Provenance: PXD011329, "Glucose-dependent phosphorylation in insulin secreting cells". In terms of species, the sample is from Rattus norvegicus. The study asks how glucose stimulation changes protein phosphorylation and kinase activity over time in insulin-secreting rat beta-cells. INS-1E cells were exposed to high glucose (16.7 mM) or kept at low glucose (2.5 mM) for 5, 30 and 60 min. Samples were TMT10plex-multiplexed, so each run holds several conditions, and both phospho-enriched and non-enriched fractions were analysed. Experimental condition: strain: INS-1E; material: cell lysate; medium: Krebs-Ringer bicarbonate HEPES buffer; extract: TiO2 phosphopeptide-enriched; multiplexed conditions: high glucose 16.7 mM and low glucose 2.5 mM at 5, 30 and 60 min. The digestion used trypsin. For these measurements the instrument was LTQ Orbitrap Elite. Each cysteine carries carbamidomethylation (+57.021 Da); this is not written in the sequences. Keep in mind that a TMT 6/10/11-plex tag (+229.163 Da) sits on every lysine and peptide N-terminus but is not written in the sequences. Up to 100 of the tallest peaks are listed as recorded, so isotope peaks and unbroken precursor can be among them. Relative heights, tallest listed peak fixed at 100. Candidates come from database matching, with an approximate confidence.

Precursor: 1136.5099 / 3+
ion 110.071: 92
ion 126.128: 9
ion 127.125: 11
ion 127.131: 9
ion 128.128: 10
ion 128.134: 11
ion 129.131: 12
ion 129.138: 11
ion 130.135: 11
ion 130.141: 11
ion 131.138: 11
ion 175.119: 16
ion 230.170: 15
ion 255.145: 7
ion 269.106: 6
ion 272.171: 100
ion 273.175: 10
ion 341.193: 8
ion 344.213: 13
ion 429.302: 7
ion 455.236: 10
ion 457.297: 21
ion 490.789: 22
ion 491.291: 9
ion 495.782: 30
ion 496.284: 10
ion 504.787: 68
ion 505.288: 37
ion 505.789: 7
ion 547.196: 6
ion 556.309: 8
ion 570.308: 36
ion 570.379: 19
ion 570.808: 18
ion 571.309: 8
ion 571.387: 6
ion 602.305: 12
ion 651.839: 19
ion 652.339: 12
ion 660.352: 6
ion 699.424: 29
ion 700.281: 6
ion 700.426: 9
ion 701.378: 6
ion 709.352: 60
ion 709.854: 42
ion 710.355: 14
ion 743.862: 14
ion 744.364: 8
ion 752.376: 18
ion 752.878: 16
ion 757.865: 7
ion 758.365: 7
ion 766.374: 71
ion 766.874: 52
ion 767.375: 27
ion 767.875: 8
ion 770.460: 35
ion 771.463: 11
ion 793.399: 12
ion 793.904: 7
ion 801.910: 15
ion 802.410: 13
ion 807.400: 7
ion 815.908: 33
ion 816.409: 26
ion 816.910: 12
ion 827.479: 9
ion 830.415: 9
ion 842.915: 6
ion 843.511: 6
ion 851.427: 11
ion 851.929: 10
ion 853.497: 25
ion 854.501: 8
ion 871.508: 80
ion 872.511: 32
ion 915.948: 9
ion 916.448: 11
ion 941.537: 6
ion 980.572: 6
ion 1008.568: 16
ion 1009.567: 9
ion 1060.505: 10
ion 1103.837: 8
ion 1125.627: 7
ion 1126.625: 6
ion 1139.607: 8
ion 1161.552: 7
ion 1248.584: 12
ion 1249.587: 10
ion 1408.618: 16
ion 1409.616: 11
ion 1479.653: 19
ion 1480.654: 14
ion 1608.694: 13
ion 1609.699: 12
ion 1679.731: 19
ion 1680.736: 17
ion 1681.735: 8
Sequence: NIIEATHMYDNVAEACSTTEEVFNS[Phospho]PR
ID confidence: almost certain
PTMs: phosphorylation on S25 | Neutral mass: 3406.508 Da | Order taken from the database: A15-V22, F23-S25
Fragment annotation: 175.119 [y1], 272.171 [y2], 700.281 [y5], 344.213 [b1], 457.297 [b2], 570.379 [b3], 699.424 [b4], 770.460 [b5], 871.508 [b6], 1008.568 [b7], 504.787 [b7++], 1139.607 [b8], 570.308 [b8++], 651.839 [b9++], 709.352 [b10++], 766.374 [b11++], 815.908 [b12++], 851.427 [b13++], 915.948 [b14++], 255.145 [y2-NH3], 341.193 [y3-H3PO4], 455.236 [y4-H3PO4], 602.305 [y5-H3PO4], 701.378 [y6-H3PO4], 830.415 [y7-H3PO4], 1060.505 [y9-H3PO4], 1161.552 [y10-H3PO4], 1248.584 [y11-H3PO4], 1408.618 [y12-H3PO4], 1479.653 [y13-H3PO4], 1608.694 [y14-H3PO4], 1679.731 [y15-H3PO4], 853.497 [b6-H2O], 495.782 [b7-H2O++], 757.865 [b11-NH3++], 807.400 [b12-NH3++], 842.915 [b13-NH3++], 429.302 [a2], 843.511 [a6], 980.572 [a7], 269.106 [internal-HM], 547.196 [internal-HMYD], 110.071 [immonium H], 230.170 [tag ion], 126.128 [reporter], 127.125 [reporter], 127.131 [reporter], 128.128 [reporter], 128.134 [reporter], 129.131 [reporter], 129.138 [reporter], 130.135 [reporter], 130.141 [reporter], 131.138 [reporter], 273.175 [y2 isotope], 496.284 [b7-H2O++ isotope], 505.288 [b7++ isotope], 505.789 [b7++ 2nd isotope], 570.808 [b8++ isotope], 571.309 [b8++ 2nd isotope], 571.387 [b3 isotope], 652.339 [b9++ isotope], 700.426 [b4 isotope], 709.854 [b10++ isotope], 710.355 [b10++ 2nd isotope], 758.365 [b11-NH3++ isotope], 766.874 [b11++ isotope], 767.375 [b11++ 2nd isotope], 767.875 [b11++ 3rd isotope], 771.463 [b5 isotope], 816.409 [b12++ isotope], 816.910 [b12++ 2nd isotope], 851.929 [b13++ isotope], 854.501 [b6-H2O isotope], 872.511 [b6 isotope], 916.448 [b14++ isotope], 1009.567 [b7 isotope], 1249.587 [y11-H3PO4 isotope], 1409.616 [y12-H3PO4 isotope], 1480.654 [y13-H3PO4 isotope], 1609.699 [y14-H3PO4 isotope], 1680.736 [y15-H3PO4 isotope], 1681.735 [y15-H3PO4 2nd isotope]